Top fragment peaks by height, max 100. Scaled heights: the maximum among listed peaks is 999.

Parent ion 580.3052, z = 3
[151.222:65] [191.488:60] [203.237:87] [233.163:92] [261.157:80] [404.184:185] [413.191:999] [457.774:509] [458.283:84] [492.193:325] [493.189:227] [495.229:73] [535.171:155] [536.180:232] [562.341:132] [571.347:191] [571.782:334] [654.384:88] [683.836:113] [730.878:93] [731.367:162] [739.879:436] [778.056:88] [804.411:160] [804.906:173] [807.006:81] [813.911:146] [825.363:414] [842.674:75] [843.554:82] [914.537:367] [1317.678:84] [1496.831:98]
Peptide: IFIKPSVEPSAGHDEL - 90%
Modifications: none
Elemental formula: C79H123N19O25
Calculated monoisotopic mass: 1737.8938 Da
Explained intensity: 58%
Bonds covered: 4 of 15
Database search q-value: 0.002
Protein: Stromal cell-derived factor 2-like protein 1 (SDF2L1, Q9HCN8)
Position in protein: 206-221
Organism: Homo sapiens
Ion assignments:
  825.363 y8
  413.191 y8(2+)
  261.157 b2
  914.537 b8
  457.774 b8(2+)
  739.879 b14(2+)
  804.411 b15(2+)
  495.229 y4-H2O
  404.184 y8-H2O(2+)
  804.906 y15-NH3(2+)
  730.878 b14-H2O(2+)
  731.367 b14-NH3(2+)
  233.163 a2

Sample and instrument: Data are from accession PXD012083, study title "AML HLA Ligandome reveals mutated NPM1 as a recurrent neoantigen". The biological material was derived from Homo sapiens. Sample details: material: peripheral blood mononuclear cells; clinical group: acute myeloid leukemia; extract: HLA-bound peptides (immunoprecipitation). No protease digestion was performed before the peptides were measured. Fragmented by CID.